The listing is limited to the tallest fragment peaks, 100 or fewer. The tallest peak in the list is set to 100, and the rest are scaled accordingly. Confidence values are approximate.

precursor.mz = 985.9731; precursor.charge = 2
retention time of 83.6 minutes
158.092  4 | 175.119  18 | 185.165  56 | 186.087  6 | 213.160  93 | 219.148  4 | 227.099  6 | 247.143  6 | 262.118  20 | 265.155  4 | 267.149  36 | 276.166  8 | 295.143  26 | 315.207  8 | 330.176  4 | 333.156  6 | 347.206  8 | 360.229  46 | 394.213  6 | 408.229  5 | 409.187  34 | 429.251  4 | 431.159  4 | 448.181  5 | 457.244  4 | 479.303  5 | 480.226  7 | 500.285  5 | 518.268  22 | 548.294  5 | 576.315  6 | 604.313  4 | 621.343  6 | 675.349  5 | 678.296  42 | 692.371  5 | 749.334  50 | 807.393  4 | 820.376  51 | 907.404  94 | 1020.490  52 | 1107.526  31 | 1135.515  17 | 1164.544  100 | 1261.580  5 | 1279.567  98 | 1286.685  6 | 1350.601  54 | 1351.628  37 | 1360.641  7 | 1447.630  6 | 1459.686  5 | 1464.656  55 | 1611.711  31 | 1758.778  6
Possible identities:
1) LVFFNADGSLSAAC[+57.0215]GNATR: secure
Formula: C84H131N25O28S
Bonds covered: 16 of 18
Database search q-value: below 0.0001
Source protein: Diaminopimelate epimerase (dapF, A1AZ15)
Protein positions: 70-88
Neutral mass: 1969.932 Da
Order not shown by the fragments: L1-V2, G15-N16
Fragment matches:
m/z 175.119: y1
m/z 276.166: y2
m/z 347.206: y3
m/z 518.268: y5
m/z 678.296: y6
m/z 749.334: y7
m/z 820.376: y8
m/z 907.404: y9
m/z 1020.490: y10
m/z 1107.526: y11
m/z 1164.544: y12
m/z 1279.567: y13
m/z 1350.601: y14
m/z 1464.656: y15
m/z 1611.711: y16
m/z 1758.778: y17
m/z 213.160: b2
m/z 360.229: b3
m/z 621.343: b5
m/z 692.371: b6
m/z 807.393: b7
m/z 158.092: y1-NH3
m/z 330.176: y3-NH3
m/z 1261.580: y13-H2O
m/z 1447.630: y15-NH3
m/z 604.313: b5-NH3
m/z 675.349: b6-NH3
m/z 185.165: a2
m/z 186.087: internal NA
m/z 219.148: internal VF-CO
m/z 247.143: internal VF
m/z 262.118: internal FN
m/z 267.149: internal FF-CO
m/z 295.143: internal FF
m/z 333.156: internal FNA
m/z 394.213: internal VFF
m/z 409.187: internal FFN
m/z 448.181: internal FNAD
m/z 480.226: internal FFNA

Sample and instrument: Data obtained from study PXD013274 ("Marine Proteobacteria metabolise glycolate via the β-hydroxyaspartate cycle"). The sample analysed here came from Paracoccus denitrificans PD1222. Sample details: strain: PD1222; material: cells; time: mid-exponential phase; extract: SDS lysate, tryptic peptides (SP3). Proteins were digested with trypsin. The instrument in this experiment was Q Exactive.